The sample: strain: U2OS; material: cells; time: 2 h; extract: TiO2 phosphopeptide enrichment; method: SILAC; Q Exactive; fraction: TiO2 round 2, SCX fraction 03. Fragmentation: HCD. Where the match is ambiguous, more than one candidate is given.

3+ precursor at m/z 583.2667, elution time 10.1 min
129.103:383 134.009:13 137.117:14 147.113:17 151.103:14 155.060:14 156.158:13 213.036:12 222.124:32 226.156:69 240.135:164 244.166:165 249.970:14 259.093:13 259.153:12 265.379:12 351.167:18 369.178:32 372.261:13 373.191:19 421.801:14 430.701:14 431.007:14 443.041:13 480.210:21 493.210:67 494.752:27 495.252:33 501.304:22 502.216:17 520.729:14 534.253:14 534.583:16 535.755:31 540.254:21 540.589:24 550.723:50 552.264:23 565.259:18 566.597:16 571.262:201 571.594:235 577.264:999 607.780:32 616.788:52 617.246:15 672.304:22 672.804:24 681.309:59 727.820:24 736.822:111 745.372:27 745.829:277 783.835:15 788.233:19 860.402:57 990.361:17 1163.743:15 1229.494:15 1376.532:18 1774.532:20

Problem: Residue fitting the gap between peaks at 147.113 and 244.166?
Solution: That is a gap of 97.053, so it matches proline (P) (residue mass 97.053).

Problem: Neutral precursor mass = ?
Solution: The m/z less the proton mass (1.00728), all multiplied by 3, is 1746.778 Da.

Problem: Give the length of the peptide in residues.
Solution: Length: 14 residues.

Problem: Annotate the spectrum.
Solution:
y1	147.113
y2	244.166
y3	372.261
y4	501.304
y6	745.372
y6(2+)	373.191
y7	860.402
y7(2+)	430.701
y8(2+)	494.752
y9(2+)	552.264
y10(2+)	616.788
y11(2+)	681.309
y12(2+)	745.829
y13(3+)	540.254
b8(2+)	502.216
b11	1376.532
y1-18	129.103
y2-18	226.156
y10-18(2+)	607.780
y11-18(2+)	672.304
y12-18(2+)	736.822
b2-18	240.135
b3-18	369.178
b8-18(2+)	493.210
b9-18(2+)	550.723
b10-18	1229.494
parent-18(3+)	577.264
internal EE	259.093
y8(2+) iso1	495.252
y13(3+) iso1	540.589
y11-18(2+) iso1	672.804

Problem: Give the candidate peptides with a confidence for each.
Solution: EKEEEDKDDEEKPK
Assignment confidence: almost certain, 99%
Also possible: none close